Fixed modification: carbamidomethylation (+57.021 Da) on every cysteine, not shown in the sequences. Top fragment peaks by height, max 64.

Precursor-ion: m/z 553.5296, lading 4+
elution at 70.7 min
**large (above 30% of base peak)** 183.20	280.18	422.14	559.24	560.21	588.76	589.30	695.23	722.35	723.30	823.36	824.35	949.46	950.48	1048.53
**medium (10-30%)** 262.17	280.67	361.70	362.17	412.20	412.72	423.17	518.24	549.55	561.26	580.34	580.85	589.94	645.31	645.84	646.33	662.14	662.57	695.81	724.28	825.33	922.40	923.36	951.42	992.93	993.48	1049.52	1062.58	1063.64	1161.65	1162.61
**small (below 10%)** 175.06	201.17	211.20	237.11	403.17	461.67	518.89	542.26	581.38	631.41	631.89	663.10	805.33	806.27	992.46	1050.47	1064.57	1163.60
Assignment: KVGSQYRLEDIVTYHCSR - near certain
Mods: only the fixed ones
Formula: C95H151N29O30S
Monoisotopic mass: 2210.0902 Da
Precursor error: -0.4 ppm
Bonds covered: 9 of 17
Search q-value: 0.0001
Neutral mass: 2210.089 Da
Residues whose order the peaks leave open: K1-V2, G3-D10
What each peak is: 823.36 (y6); 559.24 (y4); 422.14 (y3); 824.35 (y6 13C); 722.35 (y5); 280.18 (y4^2); 589.30 (b10^2); 560.21 (y4 13C); 695.23 (b12^2 or y17^3); 662.14 (y16^3); 992.93 (y16^2); 922.40 (y7); 412.20 (y6^2); 423.17 (y3 13C); 645.84 (b11^2); 518.24 (y8^2); 361.70 (y5^2); 262.17 (y2); 805.33 (y6-H2O); 542.26 (y4-NH3); 175.06 (y1); 211.20 (b2-NH3); 461.67 (y7^2)

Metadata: Source species: Mus musculus. Digestion enzyme: trypsin. Fragments were measured at unit resolution, so match them within 0.5 m/z.